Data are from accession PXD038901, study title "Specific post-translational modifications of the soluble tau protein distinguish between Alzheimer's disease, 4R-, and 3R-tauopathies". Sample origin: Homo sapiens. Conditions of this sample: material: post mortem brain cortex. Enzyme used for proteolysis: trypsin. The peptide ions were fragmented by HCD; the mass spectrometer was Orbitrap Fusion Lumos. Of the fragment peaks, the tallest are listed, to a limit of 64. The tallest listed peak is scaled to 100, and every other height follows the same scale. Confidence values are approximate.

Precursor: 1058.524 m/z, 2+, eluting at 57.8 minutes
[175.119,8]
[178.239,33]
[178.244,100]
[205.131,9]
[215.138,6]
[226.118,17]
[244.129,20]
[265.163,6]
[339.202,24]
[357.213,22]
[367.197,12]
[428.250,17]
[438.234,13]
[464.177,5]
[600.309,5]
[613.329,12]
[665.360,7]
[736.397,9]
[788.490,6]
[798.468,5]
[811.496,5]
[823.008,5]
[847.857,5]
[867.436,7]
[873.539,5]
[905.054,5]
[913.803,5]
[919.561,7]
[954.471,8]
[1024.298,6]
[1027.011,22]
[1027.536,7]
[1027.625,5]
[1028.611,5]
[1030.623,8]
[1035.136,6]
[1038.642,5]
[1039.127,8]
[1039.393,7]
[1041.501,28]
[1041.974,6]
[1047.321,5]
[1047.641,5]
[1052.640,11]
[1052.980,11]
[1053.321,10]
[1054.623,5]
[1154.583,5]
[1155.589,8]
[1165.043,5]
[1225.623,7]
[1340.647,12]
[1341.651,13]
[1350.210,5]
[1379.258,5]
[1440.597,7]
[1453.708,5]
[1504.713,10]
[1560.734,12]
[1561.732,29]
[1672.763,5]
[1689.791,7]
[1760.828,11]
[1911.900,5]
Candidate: [Carbamyl]-VTIAQGYDALSSMANIAGYK (0.90)
Calculated mass: 2115.0307 Da | Bonds covered: 15 of 19 | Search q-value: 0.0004 | Protein's organism: Homo sapiens | Precursor neutral mass: 2115.033 Da | Residues the ladder does not order: V1-T2, N15-I16, G18-K20
Peak labels: 226.118 -> b2-H2O; 244.129 -> b2; 339.202 -> b3-H2O; 357.213 -> b3; 367.197 -> y3; 428.250 -> b4; 438.234 -> y4; 464.177 -> internal QGYD; 613.329 -> b6; 665.360 -> y6; 736.397 -> y7; 867.436 -> y8; 954.471 -> y9; 1041.501 -> y10; 1154.583 -> y11; 1225.623 -> y12; 1340.647 -> y13; 1341.651 -> y13 iso1; 1560.734 -> y15